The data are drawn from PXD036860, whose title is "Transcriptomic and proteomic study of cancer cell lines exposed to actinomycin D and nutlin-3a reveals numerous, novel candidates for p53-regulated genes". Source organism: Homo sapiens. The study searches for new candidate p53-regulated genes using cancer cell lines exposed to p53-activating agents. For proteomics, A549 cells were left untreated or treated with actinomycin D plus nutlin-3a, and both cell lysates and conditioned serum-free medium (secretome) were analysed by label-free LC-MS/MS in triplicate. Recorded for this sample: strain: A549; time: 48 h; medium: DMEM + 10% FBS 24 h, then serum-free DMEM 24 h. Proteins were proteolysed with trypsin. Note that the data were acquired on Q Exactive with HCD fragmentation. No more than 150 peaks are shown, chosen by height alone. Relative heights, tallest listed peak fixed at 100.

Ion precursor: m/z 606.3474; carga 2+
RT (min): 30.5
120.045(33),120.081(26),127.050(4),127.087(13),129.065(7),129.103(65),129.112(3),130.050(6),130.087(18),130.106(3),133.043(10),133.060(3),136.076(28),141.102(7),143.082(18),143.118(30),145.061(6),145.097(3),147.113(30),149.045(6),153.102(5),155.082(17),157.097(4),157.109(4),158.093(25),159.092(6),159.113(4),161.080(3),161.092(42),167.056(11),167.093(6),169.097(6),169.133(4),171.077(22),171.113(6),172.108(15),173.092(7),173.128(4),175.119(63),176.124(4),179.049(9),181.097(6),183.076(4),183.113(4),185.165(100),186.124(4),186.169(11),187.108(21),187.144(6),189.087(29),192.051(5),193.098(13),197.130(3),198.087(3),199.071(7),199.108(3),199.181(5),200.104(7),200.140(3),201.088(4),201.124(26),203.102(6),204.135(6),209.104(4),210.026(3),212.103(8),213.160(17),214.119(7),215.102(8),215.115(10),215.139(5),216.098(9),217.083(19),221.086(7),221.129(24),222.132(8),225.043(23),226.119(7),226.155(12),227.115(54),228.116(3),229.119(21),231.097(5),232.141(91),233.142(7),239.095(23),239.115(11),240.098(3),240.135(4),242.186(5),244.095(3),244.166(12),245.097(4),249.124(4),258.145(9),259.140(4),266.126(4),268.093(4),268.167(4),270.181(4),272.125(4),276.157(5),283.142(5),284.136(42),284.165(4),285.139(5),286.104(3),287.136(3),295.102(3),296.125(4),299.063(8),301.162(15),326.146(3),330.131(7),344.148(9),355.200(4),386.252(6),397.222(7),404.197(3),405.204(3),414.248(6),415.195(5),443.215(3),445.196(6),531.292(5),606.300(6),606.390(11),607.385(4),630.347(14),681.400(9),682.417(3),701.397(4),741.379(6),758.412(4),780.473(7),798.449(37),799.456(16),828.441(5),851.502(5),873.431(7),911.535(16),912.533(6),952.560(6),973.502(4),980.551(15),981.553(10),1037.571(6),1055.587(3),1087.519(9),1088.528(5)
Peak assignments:
175.119 y1 +R
232.141 y2 +G
531.292 y5 +VAE
701.397 y7 +GI
798.449 y8 +P
911.535 y9 +L
145.061 b1 +[+57.0215]-S
301.162 b2 +R
414.248 b3 +L
681.400 b6 +PGI
780.473 b7 +V
851.502 b8 +A
980.551 b9 +E
1037.571 b10 +G
157.109 y1-H2O
158.093 y1-NH3
215.115 y2-NH3
415.195 y4-NH3
284.136 b2-NH3
397.222 b3-NH3
386.252 a3
952.560 a9
268.167 internal LPG
270.181 internal GIV
129.112 Imm-R
176.124 y1 iso1
233.142 y2 iso1
285.139 b2-NH3 iso1
799.456 y8 iso1
912.533 y9 iso1
981.553 b9 iso1
Likeliest peptide: [+57.0215]-SRLPGIVAEGR (probable)
Chemical formula: C51H90N18O16
Calculated mass: 1210.6782 Da
Error: +1.7 ppm
Source protein: Antithrombin-III (SERPINC1, P41361)
Position in protein: 382-392
Protein's organism: Bos taurus
Residues whose order the peaks leave open: G5-I6